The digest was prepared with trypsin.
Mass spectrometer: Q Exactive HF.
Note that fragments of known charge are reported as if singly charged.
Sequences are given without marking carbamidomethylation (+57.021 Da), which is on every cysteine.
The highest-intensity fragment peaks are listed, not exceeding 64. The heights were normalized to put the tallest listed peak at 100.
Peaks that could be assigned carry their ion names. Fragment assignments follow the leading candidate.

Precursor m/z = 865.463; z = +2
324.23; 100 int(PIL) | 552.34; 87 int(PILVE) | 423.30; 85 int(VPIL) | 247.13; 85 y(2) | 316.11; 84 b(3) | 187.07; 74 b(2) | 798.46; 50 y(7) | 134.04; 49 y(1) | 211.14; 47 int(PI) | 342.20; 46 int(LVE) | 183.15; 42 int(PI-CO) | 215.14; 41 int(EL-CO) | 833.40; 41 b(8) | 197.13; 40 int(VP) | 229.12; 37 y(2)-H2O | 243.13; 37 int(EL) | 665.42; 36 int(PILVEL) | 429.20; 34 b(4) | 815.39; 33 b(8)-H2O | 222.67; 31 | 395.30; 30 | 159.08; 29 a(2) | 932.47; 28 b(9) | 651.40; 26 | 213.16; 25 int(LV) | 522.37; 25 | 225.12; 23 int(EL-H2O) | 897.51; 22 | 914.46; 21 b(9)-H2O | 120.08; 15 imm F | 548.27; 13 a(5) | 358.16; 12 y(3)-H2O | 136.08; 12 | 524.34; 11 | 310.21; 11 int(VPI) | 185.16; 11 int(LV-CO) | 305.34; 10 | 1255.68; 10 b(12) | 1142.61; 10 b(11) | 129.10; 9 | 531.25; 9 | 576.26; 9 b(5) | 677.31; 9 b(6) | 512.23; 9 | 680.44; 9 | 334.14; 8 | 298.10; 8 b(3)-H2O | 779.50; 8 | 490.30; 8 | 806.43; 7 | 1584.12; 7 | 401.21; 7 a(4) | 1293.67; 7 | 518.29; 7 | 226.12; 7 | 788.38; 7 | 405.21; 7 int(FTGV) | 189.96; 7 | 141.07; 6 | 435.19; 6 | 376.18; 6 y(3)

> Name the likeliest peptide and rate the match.
GEELFTGVVPILVELD, probability 99%

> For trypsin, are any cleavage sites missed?
Missed cleavages: none.

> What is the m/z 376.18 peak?
The ion observed at m/z 376.18 is y(3). It represents the last 3 residues (ELD), charge 1+.

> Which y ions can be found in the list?
y1, y2, y3 and y7.

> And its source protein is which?
Green fluorescent protein (GFP, P42212, Aequorea victoria), residues 4 to 19.